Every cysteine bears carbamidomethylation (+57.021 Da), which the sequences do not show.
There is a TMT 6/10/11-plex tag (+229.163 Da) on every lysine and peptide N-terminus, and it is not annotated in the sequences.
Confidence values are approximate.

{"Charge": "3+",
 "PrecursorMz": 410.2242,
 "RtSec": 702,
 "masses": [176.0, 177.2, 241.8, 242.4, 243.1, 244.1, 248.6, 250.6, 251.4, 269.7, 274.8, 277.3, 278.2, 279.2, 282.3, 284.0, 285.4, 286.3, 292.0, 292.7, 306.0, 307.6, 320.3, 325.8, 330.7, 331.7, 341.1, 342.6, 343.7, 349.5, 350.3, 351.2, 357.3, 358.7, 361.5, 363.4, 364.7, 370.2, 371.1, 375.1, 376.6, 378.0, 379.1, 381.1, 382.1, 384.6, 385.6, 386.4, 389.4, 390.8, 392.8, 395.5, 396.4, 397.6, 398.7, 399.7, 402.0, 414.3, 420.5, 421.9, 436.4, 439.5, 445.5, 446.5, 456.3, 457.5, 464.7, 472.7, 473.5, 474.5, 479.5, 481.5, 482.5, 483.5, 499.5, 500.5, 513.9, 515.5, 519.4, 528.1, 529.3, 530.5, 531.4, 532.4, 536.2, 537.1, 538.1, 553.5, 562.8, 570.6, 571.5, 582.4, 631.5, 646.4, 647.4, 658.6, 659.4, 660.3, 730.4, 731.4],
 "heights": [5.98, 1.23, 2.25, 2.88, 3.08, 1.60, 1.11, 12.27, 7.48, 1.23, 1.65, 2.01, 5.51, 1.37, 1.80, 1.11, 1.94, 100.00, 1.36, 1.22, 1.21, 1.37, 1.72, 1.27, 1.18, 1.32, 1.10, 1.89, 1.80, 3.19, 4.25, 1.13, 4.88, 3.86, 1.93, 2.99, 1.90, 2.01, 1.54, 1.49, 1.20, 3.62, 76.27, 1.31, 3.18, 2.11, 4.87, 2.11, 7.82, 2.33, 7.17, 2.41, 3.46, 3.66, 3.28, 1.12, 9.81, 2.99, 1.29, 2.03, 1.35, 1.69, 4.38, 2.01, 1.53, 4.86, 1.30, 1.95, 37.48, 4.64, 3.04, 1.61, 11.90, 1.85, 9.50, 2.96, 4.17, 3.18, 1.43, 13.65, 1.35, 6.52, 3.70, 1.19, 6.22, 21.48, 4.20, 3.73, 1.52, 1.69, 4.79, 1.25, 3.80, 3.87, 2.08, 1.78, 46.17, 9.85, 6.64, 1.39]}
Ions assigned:
  499.5 y4+
  250.6 y4++
  379.1 y7++ +GEA
  473.5 b2+ +QD
  530.5 b3+ +G
  659.4 b4+ +E
  730.4 b5+ +A
  528.1 b8++ +PAR
  482.5 y4-NH3+
  474.5 b2+ iso1
  483.5 y4-NH3+ iso1
  500.5 y4+ iso1
  660.3 b4+ iso1
  731.4 b5+ iso1
Potential peptides:
- QDGEAPARR - 99%
Modified residues: only the fixed ones
Elemental formula: C47[13C]4H86N17[15N]O17
Error: -1.2 ppm
Share of listed intensity explained: 41%
Bonds covered: 5 of 8
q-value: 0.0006
Protein match: Formylglycine-generating enzyme (SUMF1, Q8NBK3)

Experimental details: The sample is from Homo sapiens. Proteins were digested with trypsin. Acquisition: CID on Orbitrap Fusion Lumos. The fragment scans are low resolution (about ±0.5 m/z).